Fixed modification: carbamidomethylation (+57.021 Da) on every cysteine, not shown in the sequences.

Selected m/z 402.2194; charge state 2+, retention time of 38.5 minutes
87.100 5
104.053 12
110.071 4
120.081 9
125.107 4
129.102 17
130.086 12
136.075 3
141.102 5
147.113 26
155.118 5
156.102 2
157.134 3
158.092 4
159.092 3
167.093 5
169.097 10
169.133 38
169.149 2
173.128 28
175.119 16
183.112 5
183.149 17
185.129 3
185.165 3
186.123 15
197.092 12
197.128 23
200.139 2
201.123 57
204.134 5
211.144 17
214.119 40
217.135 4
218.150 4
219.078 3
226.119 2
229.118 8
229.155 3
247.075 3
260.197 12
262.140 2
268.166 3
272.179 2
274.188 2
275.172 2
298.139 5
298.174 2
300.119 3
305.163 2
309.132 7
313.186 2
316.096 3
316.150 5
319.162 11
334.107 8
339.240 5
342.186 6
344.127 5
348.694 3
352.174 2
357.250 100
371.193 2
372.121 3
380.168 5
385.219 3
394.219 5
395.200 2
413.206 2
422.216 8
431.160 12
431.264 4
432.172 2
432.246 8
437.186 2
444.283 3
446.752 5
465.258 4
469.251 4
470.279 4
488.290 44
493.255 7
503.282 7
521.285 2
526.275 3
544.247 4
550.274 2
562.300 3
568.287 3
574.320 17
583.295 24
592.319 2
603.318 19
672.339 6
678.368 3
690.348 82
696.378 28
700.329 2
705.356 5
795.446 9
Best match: LSDMPLK (confidence 0.99)
Modifications: none; Chemical formula: C35H62N8O11S; Precursor error: -2.0 ppm; Protein match: UDP-glucose:glycoprotein glucosyltransferase 1 (UGGT1, Q9NYU2); Order not fixed by the main ion series: none
Peaks accounted for: imm(M) (104.053) | y1-H2O (129.102) | y1-NH3 (130.086) | y1 (147.113) | a2 (173.128) | b2-H2O (183.112) | PL-CO internal (183.149) | b2 (201.123) | PL internal (211.144) | DM-CO internal (219.078) | DM internal (247.075) | y2 (260.197) | b3-H2O (298.139) | SDM-H2O internal (316.096) | b3 (316.150) | SDM internal (334.107) | y3-H2O (339.240) | MPL internal (342.186) | DMP internal (344.127) | y3 (357.250) | SDMP internal (431.160) | y4-H2O (470.279) | y4 (488.290) | b5 (544.247) | y5 (603.318) | y6-H2O (672.339) | y6 (690.348)

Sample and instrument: The material is from Homo sapiens. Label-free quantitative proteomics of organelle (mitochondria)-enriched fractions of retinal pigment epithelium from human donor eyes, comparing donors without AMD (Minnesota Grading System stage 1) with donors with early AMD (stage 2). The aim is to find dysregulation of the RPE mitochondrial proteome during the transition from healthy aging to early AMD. Sample conditions: material: retinal pigment epithelium, organelle-enriched fraction; clinical group: early AMD (Minnesota Grading System stage 2). The protease used was trypsin. MS instrument: Orbitrap Fusion Lumos.